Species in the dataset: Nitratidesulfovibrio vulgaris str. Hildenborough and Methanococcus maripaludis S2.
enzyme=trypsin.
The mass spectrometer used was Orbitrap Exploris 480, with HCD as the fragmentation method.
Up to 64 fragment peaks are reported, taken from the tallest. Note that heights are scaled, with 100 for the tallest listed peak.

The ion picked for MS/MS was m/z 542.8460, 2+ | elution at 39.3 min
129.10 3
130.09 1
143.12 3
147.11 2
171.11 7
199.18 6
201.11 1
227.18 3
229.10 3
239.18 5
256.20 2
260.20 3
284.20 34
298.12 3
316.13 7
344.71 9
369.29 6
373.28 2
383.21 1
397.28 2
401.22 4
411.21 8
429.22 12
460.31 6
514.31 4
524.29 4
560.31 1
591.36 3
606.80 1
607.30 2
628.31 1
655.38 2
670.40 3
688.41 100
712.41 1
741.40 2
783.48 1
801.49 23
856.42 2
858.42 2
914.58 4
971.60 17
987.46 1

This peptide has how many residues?
The peptide is 10 residues long.

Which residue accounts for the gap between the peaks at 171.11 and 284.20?
The gap is 113.09, which matches leucine or isoleucine (L/I), residue mass 113.08.

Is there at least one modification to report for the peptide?
Nope.

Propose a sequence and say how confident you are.
LGIIPMSILK (0.99)

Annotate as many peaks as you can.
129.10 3 y1-H2O
130.09 1 y1-NH3
143.12 3 a2
147.11 2 y1
171.11 7 b2
199.18 6 int. II-CO
201.11 1 int. PM-CO
227.18 3 int. II
229.10 3 int. PM
239.18 5 unassigned
256.20 2 a3
260.20 3 y2
284.20 34 b3
298.12 3 int. PMS-H2O
316.13 7 int. PMS
344.71 9 y6++
369.29 6 a4
373.28 2 y3
383.21 1 unassigned
397.28 2 b4
401.22 4 unassigned
411.21 8 unassigned
429.22 12 int. IPMS
460.31 6 y4
514.31 4 unassigned
524.29 4 unassigned
560.31 1 unassigned
591.36 3 y5
606.80 1 unassigned
607.30 2 unassigned
628.31 1 unassigned
655.38 2 unassigned
670.40 3 y6-H2O
688.41 100 y6
712.41 1 b7
741.40 2 unassigned
783.48 1 y7-H2O
801.49 23 y7
856.42 2 unassigned
858.42 2 unassigned
914.58 4 y8
971.60 17 y9
987.46 1 unassigned

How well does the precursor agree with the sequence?
Calc. m/z 542.8436, error +4.5 ppm.

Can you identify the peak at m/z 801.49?
The m/z 801.49 peak is y7, meaning the last 7 residues (IPMSILK), charge 1+.

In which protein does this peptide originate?
Succinate--CoA ligase [ADP-forming] subunit alpha (sucD, Q6LYN5, Methanococcus maripaludis), residues 135 to 144.

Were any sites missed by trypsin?
No.